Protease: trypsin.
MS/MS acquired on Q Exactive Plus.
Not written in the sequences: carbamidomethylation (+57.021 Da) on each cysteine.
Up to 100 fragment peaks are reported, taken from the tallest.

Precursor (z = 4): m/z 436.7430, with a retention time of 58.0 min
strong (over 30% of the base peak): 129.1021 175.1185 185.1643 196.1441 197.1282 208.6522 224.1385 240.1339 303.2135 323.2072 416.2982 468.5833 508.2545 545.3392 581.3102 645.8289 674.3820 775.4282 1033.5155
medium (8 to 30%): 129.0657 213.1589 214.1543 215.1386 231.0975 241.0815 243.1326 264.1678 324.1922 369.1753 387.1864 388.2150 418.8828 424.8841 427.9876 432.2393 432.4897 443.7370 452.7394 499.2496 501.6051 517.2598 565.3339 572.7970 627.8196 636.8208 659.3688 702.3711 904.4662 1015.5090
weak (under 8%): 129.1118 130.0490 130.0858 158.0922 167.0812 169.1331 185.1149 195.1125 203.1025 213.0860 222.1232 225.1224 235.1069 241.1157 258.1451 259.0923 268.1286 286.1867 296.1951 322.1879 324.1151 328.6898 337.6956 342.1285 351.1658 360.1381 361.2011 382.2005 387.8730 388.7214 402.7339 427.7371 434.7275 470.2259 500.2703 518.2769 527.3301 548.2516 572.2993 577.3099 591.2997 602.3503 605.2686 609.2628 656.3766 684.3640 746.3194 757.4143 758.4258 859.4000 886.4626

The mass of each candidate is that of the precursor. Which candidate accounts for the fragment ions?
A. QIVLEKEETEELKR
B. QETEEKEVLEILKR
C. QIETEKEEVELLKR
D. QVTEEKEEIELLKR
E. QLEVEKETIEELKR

Choice A (QIVLEKEETEELKR).

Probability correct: 99%
Marked peaks: 175.1185 -> y1; 303.2135 -> y2; 416.2982 -> y3; 208.6522 -> y3++; 545.3392 -> y4; 674.3820 -> y5; 337.6956 -> y5++; 775.4282 -> y6; 388.2150 -> y6++; 904.4662 -> y7; 452.7394 -> y7++; 1033.5155 -> y8; 517.2598 -> y8++; 581.3102 -> y9++; 387.8730 -> y9+++; 645.8289 -> y10++; 702.3711 -> y11++; 468.5833 -> y11+++; 501.6051 -> y12+++; 158.0922 -> y1-NH3; 286.1867 -> y2-NH3; 527.3301 -> y4-H2O; 264.1678 -> y4-H2O++; 656.3766 -> y5-H2O; 328.6898 -> y5-H2O++; 757.4143 -> y6-H2O; 886.4626 -> y7-H2O; 443.7370 -> y7-H2O++; 1015.5090 -> y8-H2O; 508.2545 -> y8-H2O++; 572.2993 -> y9-H2O++; 572.7970 -> y9-NH3++; 636.8208 -> y10-H2O++; 224.1385 -> b2-H2O; 225.1224 -> b2-NH3; 323.2072 -> b3-H2O; 324.1922 -> b3-NH3; 565.3339 -> b5-H2O; 591.2997 -> b10-H2O++; 214.1543 -> a2; 432.2393 -> p-H2O++++; 432.4897 -> p-NH3++++; 185.1643 -> internal IV-CO; 203.1025 -> internal ET-CO; 213.0860 -> internal ET-H2O; 213.1589 -> internal IV; 215.1386 -> internal LE-CO; 231.0975 -> internal ET; 240.1339 -> internal EK-H2O; 241.0815 -> internal EE-H2O; 243.1326 -> internal LE; 258.1451 -> internal EK; 259.0923 -> internal EE; 342.1285 -> internal EET-H2O; 360.1381 -> internal EET; 369.1753 -> internal EKE-H2O; 387.1864 -> internal EKE; 500.2703 -> internal LEKE; 129.1118 -> immonium R